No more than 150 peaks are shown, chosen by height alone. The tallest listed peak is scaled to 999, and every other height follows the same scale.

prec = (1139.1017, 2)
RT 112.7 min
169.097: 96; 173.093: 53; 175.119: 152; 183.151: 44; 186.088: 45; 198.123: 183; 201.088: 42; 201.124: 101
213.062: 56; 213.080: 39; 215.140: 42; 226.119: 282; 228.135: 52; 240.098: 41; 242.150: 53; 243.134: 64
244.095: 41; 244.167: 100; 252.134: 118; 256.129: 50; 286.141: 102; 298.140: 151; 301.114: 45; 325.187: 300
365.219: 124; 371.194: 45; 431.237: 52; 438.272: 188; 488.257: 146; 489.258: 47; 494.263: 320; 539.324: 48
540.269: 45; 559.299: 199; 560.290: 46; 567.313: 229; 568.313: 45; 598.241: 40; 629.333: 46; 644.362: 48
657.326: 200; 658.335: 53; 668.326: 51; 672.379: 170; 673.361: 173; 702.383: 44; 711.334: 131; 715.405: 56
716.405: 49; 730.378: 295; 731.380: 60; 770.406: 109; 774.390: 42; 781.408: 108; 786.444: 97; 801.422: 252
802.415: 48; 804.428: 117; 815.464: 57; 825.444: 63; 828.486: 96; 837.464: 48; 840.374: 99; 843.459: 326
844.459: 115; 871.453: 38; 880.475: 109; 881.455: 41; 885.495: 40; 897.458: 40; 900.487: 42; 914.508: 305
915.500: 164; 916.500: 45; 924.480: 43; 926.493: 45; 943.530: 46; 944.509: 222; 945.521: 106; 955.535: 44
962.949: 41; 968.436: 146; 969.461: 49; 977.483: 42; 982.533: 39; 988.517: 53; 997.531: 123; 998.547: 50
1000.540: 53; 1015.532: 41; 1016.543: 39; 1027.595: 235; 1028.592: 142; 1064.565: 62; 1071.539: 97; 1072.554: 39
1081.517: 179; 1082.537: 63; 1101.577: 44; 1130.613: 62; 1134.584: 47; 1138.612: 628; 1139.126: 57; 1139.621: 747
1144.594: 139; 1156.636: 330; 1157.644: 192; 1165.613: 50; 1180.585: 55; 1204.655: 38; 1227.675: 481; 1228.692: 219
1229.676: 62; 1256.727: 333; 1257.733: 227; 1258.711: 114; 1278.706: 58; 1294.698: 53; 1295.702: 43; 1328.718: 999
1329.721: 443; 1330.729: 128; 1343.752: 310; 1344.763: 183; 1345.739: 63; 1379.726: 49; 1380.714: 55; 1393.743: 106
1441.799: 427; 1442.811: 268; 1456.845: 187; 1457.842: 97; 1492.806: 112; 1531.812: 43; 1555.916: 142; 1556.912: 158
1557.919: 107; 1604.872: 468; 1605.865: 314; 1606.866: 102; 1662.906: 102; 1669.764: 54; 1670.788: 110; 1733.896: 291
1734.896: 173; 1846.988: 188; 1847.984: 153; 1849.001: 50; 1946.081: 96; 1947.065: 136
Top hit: (+42.01)-M(+15.99)AAVLEYLTAEILELAGNAAR
P(correct): 90%
Theoretical neutral mass: 2276.1722 Da
Mass error: +7.3 ppm
Intensity explained: 36%
Bonds covered: 16 of 20
Measured neutral mass: 2276.189 Da
Order taken from the database: M1-A3, N18-A20
Peaks accounted for:
m/z 175.119: y1
m/z 242.150: AAV internal
m/z 371.194: ELAG internal
m/z 431.237: y4
m/z 488.257: y5
m/z 489.258: y5 13C
m/z 559.299: y6
m/z 672.379: y7
m/z 801.422: y8
m/z 914.508: y9
m/z 915.500: y17-NH3++
m/z 1000.540: y19-NH3++
m/z 1027.595: y10
m/z 1028.592: y10 13C
m/z 1156.636: y11
m/z 1157.644: y11 13C
m/z 1227.675: y12
m/z 1328.718: y13
m/z 1329.721: y13 13C
m/z 1330.729: y13 13C2
m/z 1441.799: y14
m/z 1442.811: y14 13C
m/z 1604.872: y15
m/z 1605.865: y15 13C
m/z 1606.866: y15 13C2
m/z 1733.896: y16
m/z 1734.896: y16 13C
m/z 1846.988: y17
m/z 1847.984: y17 13C
m/z 1849.001: y17 13C2
m/z 1946.081: y18

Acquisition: Sampled organism(s): Homo sapiens. Conditions of this sample: material: lung tissue; clinical group: adjacent non-malignant lung tissue; method: nanoLC-MS/MS, Q Exactive Plus, data-dependent, label-free. Fragmentation by HCD.